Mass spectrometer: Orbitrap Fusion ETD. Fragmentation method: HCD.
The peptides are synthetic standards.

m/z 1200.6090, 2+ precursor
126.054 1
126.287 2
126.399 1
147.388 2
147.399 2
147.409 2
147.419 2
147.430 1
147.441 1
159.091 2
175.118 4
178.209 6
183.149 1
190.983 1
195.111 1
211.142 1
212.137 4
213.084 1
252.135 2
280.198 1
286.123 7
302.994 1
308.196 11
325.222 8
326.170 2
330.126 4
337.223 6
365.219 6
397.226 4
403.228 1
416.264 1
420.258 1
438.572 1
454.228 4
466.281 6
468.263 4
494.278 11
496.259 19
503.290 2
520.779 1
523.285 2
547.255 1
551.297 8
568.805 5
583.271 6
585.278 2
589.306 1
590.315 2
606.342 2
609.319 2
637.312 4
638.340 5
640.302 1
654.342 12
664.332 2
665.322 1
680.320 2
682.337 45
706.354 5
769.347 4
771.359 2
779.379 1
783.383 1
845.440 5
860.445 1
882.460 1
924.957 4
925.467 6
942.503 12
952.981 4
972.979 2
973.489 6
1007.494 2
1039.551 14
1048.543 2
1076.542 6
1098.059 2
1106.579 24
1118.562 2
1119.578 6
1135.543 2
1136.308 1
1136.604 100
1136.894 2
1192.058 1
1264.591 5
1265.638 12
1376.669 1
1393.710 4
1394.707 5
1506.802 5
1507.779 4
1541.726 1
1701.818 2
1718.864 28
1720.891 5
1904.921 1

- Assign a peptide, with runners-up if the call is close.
  MGPPLWPDLQEPPPPGTSSQIR
Estimated confidence: very strong

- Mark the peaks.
  159.091 -> W immonium, 175.118 -> y1+, 183.149 -> PL-CO internal, 195.111 -> PP internal, 211.142 -> PL internal, 213.084 -> PD internal, 252.135 -> GPP internal, 286.123 -> b3+, 308.196 -> PPL internal, 326.170 -> PDL internal, 365.219 -> GPPL internal, 397.226 -> PLW internal, 416.264 -> y3+, 454.228 -> PDLQ internal, 468.263 -> a5+, 494.278 -> PPLW internal, 496.259 -> b5+, 503.290 -> y4+, 568.805 -> y11++, 583.271 -> PDLQE internal, 590.315 -> y5+, 654.342 -> a6+, 664.332 -> b6-H2O+, 680.320 -> PDLQEP internal, 682.337 -> b6+, 706.354 -> PPLWPD internal, 779.379 -> b7+, 845.440 -> y8+, 925.467 -> y9-NH3+, 942.503 -> y9+, 952.981 -> y17++, 1007.494 -> b9+, 1039.551 -> y10+, 1098.059 -> y20-NH3++, 1106.579 -> y20++, 1118.562 -> b10-NH3+, 1119.578 -> y11-NH3+, 1135.543 -> b10+, 1136.604 -> y11+, 1192.058 -> p-NH3++, 1264.591 -> b11+, 1265.638 -> y12+, 1376.669 -> y13-NH3+, 1393.710 -> y13+, 1394.707 -> y13+ iso1, 1506.802 -> y14+, 1701.818 -> y16-NH3+, 1718.864 -> y16+, 1904.921 -> y17+